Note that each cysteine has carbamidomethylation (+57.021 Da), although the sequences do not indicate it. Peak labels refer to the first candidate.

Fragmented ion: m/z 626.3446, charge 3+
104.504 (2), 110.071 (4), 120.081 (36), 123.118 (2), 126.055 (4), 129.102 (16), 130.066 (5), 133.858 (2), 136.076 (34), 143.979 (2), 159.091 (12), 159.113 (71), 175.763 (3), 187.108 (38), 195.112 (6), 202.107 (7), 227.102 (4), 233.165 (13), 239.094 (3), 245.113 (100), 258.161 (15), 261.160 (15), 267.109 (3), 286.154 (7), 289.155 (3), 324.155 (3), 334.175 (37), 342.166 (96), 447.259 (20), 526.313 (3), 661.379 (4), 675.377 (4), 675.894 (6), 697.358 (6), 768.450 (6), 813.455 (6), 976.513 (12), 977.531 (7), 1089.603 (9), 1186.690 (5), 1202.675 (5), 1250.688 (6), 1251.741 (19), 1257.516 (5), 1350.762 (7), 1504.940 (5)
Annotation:
245.11: y2
342.17: y3
187.11: b2
334.18: b3
447.26: b4
227.10: y2-18
324.16: y3-18
159.11: a2
195.11: internal-PP
233.17: internal-FL-28
258.16: internal-VW-28
261.16: internal-FL
286.15: internal-VW
120.08: immonium F
136.08: immonium Y
159.09: immonium W
First choice: SVFLIKGDKVWVYPPE [90%]
Mods: none
Calculated monoisotopic mass: 1876.0135 Da
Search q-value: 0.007
Protein: Hemopexin (HPX, P02790)
Position in protein: 107-122
Organism: Homo sapiens
Precursor neutral mass: 1876.012 Da
Order taken from the database: S1-V2, I5-Y13, P15-E16

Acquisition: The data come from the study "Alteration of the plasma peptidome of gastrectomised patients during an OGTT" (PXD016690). Species sampled: Homo sapiens. Recorded for this sample: material: blood plasma; extract: acetonitrile precipitation and HLB solid-phase extraction (peptides). Keep in mind that nobody digested this sample with a protease before measuring it. What were the spectra measured on? Q Exactive.